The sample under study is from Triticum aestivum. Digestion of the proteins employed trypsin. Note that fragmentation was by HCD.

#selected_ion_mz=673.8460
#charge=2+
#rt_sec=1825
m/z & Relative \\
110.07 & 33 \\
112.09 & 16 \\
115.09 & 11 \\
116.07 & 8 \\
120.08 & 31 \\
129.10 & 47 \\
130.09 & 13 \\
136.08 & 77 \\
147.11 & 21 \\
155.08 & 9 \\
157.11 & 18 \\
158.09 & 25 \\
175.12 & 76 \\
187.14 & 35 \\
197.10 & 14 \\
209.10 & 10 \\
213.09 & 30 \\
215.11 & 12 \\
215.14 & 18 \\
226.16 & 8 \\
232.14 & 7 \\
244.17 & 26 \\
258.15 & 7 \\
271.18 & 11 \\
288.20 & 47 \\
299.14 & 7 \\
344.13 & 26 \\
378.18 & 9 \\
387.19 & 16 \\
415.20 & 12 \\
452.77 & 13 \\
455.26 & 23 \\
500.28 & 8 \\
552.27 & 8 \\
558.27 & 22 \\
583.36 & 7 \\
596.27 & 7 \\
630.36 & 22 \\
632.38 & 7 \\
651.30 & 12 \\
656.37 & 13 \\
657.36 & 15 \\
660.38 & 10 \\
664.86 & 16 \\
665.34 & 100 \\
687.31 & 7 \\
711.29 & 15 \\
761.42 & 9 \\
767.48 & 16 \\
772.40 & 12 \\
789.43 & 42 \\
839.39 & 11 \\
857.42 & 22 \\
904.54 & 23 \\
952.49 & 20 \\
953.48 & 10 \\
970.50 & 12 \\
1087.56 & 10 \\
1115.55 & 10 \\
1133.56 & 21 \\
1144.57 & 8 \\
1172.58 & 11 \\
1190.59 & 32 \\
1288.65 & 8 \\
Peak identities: y1 +R (175.12), y2 +G (232.14), y4 +YY (558.27), y5 +E (687.31), y7 +GI (857.42), y8 +I (970.50), y9 +Y (1133.56), y10 +G (1190.59), b6 (660.38), b7 +E (789.43), b8 +Y (952.49), b9 +Y (1115.55), b10 +G (1172.58), y1-H2O (157.11), y1-NH3 (158.09), y2-NH3 (215.11), y3-NH3 (378.18), y7-H2O (839.39), y8-NH3 (953.48), b2-NH3 (197.10), b7-NH3 (772.40), a6 (632.38), a9 (1087.56), parent-NH3 2+ (665.34), immonium R-NH3 (112.09), immonium Y (136.08)
Peptide: RGYIGIEYYGR - 0.65; RGYIGLEYYGR - 0.30